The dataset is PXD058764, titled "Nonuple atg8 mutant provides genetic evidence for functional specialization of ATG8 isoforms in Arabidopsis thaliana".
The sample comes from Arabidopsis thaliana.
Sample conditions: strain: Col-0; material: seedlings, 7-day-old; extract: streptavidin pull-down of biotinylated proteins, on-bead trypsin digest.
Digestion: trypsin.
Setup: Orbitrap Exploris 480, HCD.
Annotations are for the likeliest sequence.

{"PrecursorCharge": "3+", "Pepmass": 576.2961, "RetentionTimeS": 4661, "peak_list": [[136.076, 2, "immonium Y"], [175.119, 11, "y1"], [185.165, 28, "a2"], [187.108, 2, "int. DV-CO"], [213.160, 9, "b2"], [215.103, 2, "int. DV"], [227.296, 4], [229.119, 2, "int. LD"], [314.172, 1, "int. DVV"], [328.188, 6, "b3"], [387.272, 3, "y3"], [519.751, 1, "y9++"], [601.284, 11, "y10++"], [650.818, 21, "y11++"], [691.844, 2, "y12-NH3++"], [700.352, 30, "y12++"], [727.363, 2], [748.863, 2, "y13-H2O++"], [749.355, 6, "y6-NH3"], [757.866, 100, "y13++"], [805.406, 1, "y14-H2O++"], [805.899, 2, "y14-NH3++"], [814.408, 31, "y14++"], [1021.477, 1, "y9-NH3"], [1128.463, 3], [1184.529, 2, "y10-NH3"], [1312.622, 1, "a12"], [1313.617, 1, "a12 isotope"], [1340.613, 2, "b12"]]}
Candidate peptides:
1. VLDVVYNASNNELVR + a sodium ion in place of a proton (+21.982 Da) (site open), 90%
Source protein: Small ribosomal subunit protein eS8z (RPS8A, Q93VG5)